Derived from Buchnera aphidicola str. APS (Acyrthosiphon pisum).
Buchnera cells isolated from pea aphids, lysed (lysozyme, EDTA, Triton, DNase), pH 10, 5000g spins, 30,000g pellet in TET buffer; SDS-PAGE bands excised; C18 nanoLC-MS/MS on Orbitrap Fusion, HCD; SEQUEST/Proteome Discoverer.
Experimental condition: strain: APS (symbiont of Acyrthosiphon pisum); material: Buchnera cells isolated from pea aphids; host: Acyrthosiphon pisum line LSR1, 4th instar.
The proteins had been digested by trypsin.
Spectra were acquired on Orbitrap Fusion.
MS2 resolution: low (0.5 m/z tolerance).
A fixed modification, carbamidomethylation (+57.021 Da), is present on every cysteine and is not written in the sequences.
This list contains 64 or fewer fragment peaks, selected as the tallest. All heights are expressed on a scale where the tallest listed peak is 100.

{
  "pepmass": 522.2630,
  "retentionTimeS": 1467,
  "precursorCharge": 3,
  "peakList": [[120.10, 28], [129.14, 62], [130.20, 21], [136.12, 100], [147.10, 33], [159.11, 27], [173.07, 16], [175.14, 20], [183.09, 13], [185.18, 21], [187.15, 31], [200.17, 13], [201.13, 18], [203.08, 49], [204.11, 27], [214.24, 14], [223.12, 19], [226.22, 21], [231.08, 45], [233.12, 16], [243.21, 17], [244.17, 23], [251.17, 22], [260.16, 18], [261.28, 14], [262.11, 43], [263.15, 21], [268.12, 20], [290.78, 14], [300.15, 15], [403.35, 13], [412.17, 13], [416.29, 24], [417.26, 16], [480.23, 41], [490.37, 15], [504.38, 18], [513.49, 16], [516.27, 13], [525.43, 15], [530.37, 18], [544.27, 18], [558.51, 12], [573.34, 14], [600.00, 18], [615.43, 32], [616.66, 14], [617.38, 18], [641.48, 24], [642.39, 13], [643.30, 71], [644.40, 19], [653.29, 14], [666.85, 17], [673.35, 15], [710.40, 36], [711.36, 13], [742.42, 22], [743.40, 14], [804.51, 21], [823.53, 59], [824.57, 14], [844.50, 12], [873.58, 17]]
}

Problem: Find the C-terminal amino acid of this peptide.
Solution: Residue: lysine (K).

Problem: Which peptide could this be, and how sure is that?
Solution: HLDNYVIGQNYTK
Probability: 0.99

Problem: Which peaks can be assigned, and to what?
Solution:
ion	m/z
y_1-H2O	129.14
immonium Y	136.12
y_1	147.10
b_2-H2O	233.12
b_2	251.17
y_7 2+	412.17
b_4	480.23
y_4	525.43
b_5	643.30
b_5 13C	644.40
y_5	653.29
y_6	710.40
y_6 13C	711.36
b_6	742.42
y_7	823.53
y_7 13C	824.57